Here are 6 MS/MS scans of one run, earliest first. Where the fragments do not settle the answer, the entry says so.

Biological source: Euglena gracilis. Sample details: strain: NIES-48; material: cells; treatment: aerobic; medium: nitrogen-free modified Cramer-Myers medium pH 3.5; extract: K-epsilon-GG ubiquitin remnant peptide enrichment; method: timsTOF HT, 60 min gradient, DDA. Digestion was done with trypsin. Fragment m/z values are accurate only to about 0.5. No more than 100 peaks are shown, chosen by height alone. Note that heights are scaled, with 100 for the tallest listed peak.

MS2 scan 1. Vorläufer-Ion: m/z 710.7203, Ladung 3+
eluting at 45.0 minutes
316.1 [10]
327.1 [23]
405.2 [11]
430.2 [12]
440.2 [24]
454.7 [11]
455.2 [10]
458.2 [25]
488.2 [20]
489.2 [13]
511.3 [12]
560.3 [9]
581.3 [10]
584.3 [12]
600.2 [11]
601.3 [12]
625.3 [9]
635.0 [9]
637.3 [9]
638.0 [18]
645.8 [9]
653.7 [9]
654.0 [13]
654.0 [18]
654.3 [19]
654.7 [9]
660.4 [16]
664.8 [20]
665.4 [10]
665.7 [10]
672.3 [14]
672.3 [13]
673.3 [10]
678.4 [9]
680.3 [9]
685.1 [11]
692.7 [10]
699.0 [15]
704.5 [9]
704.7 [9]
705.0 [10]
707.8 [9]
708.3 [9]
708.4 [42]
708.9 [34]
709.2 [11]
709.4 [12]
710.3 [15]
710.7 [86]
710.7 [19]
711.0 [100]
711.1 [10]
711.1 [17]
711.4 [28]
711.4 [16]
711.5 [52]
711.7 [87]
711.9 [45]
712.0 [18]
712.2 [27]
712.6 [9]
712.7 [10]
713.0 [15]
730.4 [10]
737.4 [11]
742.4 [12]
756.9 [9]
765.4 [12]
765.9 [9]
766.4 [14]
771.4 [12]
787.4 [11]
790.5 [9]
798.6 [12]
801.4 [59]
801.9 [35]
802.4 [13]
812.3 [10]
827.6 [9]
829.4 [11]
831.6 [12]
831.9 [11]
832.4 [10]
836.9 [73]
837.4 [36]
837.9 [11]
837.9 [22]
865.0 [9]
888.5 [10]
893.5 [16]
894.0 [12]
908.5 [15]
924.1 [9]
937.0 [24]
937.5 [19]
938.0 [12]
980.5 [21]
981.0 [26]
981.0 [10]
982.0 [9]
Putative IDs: {"GLSSLAWSGHLIHVAIPESR": "high"}
Mods: none
Bonds covered: 12 of 19
Cleavage: one end was not made by the enzyme
Order not shown by the fragments: G1-L2, G9-I12, P17-R20
Peaks accounted for: 327.1 is b4-18; 440.2 is b5-18; 458.2 is b5; 488.2 is y4; 601.3 is y5; 664.8 is y12(2+); 672.3 is y6; 680.3 is b13(2+); 708.4 is y13(2+); 765.4 is b15(2+); 771.4 is y7; 801.4 is y14(2+); 836.9 is y15(2+); 893.5 is y16(2+); 908.5 is y8; 937.0 is y17(2+); 981.0 is y18(2+)

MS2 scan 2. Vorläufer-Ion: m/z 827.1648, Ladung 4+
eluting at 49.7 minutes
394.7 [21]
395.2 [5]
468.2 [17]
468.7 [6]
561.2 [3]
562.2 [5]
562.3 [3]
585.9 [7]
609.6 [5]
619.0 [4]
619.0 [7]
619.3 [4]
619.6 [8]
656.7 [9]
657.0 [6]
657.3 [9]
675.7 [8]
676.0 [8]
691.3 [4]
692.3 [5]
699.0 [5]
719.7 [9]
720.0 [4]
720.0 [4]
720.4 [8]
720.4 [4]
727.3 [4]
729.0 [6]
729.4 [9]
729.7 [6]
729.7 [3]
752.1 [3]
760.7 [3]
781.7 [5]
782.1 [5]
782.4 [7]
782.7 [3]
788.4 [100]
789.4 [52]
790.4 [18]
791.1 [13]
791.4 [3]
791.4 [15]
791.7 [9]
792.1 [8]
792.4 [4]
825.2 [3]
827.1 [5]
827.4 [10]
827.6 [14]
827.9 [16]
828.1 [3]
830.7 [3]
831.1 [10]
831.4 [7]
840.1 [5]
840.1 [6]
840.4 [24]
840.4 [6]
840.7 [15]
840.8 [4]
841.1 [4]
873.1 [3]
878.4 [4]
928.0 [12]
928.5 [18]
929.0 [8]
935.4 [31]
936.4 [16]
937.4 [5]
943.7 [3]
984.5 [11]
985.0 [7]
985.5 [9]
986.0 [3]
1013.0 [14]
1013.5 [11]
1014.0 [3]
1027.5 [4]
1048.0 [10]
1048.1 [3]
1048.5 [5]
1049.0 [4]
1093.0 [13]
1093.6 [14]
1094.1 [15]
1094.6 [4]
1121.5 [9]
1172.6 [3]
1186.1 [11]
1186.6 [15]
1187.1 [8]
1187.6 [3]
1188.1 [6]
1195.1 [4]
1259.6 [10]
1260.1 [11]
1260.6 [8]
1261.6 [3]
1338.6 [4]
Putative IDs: {"YRVAQ[Deamidated]VIHGRWAM[Oxidation]LGVLGC[Carbamidomethyl]WFPEC[Carbamidomethyl]INR": "fairly high"}
Mods: deamidation on Q5, oxidation on M13, carbamidomethylation on C19 and carbamidomethylation on C24
Bonds covered: 10 of 26
Order not shown by the fragments: Y1-Q5, V6-I7, H8-V16, C24-R27
Peaks accounted for: 468.2 is y7(2+); 562.2 is y4; 619.3 is b5; 691.3 is y5; 729.4 is b19(3+); 788.4 is y6; 789.4 is y6+i; 831.4 is b7; 840.4 is b21(3+); 928.5 is b16(2+); 935.4 is y7; 936.4 is y7+i; 984.5 is b17(2+); 1013.0 is b18(2+); 1093.6 is b19(2+); 1121.5 is y8; 1186.6 is b20(2+); 1260.1 is b21(2+); 1338.6 is y10

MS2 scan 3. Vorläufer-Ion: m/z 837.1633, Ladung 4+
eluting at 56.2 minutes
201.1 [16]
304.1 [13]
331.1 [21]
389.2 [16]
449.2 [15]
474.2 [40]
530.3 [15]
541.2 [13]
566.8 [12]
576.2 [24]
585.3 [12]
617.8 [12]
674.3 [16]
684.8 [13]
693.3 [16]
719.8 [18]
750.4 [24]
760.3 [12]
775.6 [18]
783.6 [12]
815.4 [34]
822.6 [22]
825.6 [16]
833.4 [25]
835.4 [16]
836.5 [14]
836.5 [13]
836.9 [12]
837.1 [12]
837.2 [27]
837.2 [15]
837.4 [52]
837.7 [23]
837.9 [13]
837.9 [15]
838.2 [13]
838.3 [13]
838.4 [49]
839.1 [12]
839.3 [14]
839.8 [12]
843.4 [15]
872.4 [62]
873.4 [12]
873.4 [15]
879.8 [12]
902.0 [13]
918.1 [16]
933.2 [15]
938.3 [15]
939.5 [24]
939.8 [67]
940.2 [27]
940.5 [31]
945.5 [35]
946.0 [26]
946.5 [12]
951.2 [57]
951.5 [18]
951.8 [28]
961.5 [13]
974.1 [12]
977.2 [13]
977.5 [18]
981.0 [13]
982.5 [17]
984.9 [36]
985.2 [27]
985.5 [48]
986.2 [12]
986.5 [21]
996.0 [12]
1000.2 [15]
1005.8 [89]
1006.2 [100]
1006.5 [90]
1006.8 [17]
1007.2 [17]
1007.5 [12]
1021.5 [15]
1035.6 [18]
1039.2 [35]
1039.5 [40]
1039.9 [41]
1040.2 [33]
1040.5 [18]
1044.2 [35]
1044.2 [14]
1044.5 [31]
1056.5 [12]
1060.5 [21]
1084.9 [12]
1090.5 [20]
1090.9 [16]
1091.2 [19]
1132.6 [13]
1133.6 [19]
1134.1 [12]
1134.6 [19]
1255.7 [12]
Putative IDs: {"SENPDSLTHVFGTASGAGTAVLTFLGGFHPETK": "high"}
Mods: none
Bonds covered: 13 of 32
Cleavage: one end was not made by the enzyme
Order not shown by the fragments: S1-E2, P4-V10, G12-T13, G16-A20, V21-T23, G27-H29, P30-K33
Peaks accounted for: 331.1 is b3; 474.2 is y4; 693.3 is b13(2+); 815.4 is y7; 872.4 is y8; 902.0 is y18(2+); 945.5 is y19(2+); 951.2 is b20(2+); 981.0 is y20(2+); 985.5 is y9; 1006.2 is y30(3+); 1044.2 is y31(3+); 1060.5 is y22(2+); 1132.6 is y10; 1133.6 is y23(2+)

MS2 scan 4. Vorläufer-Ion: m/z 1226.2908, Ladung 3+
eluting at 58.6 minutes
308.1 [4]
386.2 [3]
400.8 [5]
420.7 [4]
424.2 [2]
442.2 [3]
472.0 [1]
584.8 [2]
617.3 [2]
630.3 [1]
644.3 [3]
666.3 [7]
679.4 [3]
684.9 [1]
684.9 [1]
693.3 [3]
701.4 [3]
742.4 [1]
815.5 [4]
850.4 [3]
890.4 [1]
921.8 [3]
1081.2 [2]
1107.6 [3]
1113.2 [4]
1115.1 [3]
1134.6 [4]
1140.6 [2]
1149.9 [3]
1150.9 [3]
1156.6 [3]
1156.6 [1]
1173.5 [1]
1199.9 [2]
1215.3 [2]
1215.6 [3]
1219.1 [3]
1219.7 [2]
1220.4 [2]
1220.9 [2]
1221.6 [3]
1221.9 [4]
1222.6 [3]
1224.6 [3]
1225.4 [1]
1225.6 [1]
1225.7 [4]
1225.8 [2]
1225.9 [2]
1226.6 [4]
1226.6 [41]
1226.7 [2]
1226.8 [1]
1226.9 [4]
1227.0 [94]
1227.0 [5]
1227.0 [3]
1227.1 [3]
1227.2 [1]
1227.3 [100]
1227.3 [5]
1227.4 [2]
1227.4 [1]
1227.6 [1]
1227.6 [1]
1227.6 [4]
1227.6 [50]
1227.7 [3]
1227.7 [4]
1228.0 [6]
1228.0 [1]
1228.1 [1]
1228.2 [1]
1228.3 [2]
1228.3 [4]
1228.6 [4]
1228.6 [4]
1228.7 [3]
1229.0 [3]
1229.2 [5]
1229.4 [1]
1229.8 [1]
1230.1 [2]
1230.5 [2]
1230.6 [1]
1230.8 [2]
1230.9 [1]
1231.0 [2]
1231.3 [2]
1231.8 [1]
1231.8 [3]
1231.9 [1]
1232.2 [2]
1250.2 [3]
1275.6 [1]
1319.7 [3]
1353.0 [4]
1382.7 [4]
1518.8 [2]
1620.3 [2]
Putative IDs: no confident match

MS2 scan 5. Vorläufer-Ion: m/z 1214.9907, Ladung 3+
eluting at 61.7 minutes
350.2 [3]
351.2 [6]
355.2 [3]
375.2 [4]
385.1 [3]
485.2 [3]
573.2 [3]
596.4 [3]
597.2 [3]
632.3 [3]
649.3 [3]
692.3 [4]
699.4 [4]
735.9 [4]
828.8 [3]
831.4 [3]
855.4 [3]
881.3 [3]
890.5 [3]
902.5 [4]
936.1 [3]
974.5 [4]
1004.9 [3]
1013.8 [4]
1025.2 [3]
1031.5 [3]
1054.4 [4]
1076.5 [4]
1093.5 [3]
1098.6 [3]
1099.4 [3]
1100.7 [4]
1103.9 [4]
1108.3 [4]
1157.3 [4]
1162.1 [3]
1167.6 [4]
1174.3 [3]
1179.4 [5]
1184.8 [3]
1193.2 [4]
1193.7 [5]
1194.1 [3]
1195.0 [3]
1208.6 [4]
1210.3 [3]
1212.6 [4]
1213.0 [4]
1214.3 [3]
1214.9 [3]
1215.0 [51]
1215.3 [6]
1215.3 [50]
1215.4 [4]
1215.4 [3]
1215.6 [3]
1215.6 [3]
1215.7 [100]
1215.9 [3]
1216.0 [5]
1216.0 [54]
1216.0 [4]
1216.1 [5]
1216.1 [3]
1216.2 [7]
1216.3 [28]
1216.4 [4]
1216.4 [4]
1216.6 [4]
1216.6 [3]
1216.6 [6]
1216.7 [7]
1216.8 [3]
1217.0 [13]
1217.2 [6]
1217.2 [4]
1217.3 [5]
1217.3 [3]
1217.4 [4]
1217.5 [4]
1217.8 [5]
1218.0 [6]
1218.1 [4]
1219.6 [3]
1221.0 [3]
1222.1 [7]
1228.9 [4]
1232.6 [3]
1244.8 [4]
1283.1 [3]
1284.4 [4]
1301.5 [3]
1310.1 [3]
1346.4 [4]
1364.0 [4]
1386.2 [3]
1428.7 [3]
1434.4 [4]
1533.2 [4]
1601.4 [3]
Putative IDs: no confident match

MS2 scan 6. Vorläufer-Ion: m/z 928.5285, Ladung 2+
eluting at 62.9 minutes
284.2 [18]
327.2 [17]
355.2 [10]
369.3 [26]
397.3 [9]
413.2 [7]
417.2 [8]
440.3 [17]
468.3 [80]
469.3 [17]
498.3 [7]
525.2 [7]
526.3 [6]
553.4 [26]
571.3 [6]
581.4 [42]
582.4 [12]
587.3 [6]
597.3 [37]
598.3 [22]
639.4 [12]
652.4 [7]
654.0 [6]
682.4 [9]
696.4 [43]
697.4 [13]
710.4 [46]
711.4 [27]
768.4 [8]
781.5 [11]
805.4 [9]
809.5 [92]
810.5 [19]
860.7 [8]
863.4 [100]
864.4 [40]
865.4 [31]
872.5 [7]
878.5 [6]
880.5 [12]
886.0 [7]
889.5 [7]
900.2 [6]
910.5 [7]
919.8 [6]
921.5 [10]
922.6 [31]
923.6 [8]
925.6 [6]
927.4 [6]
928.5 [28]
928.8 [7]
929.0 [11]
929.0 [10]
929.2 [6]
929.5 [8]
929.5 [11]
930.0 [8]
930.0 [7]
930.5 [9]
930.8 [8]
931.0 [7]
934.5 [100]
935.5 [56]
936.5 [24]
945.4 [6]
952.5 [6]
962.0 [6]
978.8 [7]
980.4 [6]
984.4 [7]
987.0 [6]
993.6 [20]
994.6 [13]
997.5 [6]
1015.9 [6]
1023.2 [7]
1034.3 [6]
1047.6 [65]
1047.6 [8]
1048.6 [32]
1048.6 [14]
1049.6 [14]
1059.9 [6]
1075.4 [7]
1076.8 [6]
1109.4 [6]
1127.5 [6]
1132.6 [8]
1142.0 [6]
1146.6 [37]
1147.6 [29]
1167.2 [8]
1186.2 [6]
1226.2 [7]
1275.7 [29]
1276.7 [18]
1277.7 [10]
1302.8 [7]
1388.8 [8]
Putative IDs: {"LGLIALQ[Deamidated]VIAPLEYWR": "high"}
Mods: deamidation on Q7
Bonds covered: 8 of 15
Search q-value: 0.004
Order not shown by the fragments: L1-L3, P11-R16
Peaks accounted for: 284.2 is b3; 369.3 is a4; 397.3 is b4; 440.3 is a5; 468.3 is b5; 469.3 is b5+i; 553.4 is a6; 581.4 is b6; 582.4 is b6+i; 682.4 is a7; 710.4 is b7; 711.4 is b7+i; 781.5 is a8; 809.5 is b8; 810.5 is b8+i; 863.4 is y6; 864.4 is y6+i; 922.6 is b9; 923.6 is b9+i; 934.5 is y7; 935.5 is y7+i; 993.6 is b10; 994.6 is b10+i; 1047.6 is y8; 1146.6 is y9; 1147.6 is y9+i; 1275.7 is y10; 1276.7 is y10+i; 1388.8 is y11